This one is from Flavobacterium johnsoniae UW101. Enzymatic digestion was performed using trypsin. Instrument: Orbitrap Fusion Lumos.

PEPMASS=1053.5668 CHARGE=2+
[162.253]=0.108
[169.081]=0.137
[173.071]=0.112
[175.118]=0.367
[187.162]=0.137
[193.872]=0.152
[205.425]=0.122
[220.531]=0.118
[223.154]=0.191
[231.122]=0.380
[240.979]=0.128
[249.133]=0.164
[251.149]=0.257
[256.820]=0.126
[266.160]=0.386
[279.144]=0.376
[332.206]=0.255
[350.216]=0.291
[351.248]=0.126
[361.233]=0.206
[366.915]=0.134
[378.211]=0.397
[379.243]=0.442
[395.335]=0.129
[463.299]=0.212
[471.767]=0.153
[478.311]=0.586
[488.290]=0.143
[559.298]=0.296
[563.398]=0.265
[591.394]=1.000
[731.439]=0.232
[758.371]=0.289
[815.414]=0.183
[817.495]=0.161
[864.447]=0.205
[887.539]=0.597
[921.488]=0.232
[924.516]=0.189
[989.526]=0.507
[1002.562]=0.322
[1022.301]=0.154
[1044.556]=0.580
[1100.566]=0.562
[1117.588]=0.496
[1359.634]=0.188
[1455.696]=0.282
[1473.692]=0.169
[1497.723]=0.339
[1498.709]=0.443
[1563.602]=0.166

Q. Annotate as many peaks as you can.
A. 175.118 is y1 +R; 731.439 is y7; 887.539 is y8 +R; 1002.562 is y9 +D; 1117.588 is y10 +D; 559.298 is y10^2+; 758.371 is y14^2+; 864.447 is y16^2+ +VL; 266.160 is b2 +KH; 379.243 is b3 +I; 478.311 is b4 +V; 591.394 is b5 +L; 817.495 is b7 +PE; 989.526 is b9 +GN(deam); 1100.566 is y10-NH3; 1497.723 is y14-H2O; 1498.709 is y14-NH3; 249.133 is b2-NH3; 361.233 is b3-H2O; 351.248 is a3; 563.398 is a5; 1044.556 is p-H2O^2+; 223.154 is internal HI-CO; 251.149 is internal HI; 350.216 is internal HIV; 463.299 is internal HIVL

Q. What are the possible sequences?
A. KHIVLPEGN(deam)DDRIITAASR
Reliability: 98%

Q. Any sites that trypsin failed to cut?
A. The number of missed sites is 2: after K1 and R12.

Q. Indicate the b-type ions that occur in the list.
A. b2, b3, b4, b5, b7 and b9.

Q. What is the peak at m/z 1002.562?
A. Identity of m/z 1002.562: y9 - the last 9 residues (DRIITAASR), charge 1+.

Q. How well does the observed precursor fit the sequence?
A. The expected m/z is 1053.5687, making the error -1.8 ppm.